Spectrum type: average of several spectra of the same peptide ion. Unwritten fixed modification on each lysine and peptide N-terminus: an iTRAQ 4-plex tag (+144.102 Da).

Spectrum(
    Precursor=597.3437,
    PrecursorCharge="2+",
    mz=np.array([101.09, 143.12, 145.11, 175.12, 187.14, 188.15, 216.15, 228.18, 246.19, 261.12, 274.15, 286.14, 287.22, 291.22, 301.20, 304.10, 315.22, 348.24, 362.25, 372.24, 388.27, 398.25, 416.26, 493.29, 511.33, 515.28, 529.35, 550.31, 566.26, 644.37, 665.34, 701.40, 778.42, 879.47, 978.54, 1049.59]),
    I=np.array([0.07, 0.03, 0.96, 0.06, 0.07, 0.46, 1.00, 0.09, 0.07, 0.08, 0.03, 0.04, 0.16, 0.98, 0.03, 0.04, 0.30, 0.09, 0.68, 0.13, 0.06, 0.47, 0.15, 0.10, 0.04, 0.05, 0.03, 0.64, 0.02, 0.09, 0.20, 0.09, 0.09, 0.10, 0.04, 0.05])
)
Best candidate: AVTLDGMAK
Confidence in the match: 99%
Modifications: only the fixed ones
Formula: C46[13C]6H92N12[15N]2O15S
Theoretical neutral mass: 1192.6729 Da
Protein's organism: Arabidopsis thaliana
Order not fixed by the main ion series: none
Peak labels: 216.15 is b1; 291.22 is y1; 145.11 is whole tag; 362.25 is y2; 550.31 is y4; 398.25 is b3-H2O; 188.15 is a1; 315.22 is b2; 665.34 is y5; 287.22 is a2; 416.26 is b3; 493.29 is y3; 879.47 is y7; 778.42 is y6; 701.40 is b6; 644.37 is b5; 388.27 is a3; 286.14 is int. LDG; 511.33 is b4-H2O; 978.54 is y8; 304.10 is int. DGM; 529.35 is b4

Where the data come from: Derived from Arabidopsis thaliana. The data were collected using HCD fragmentation.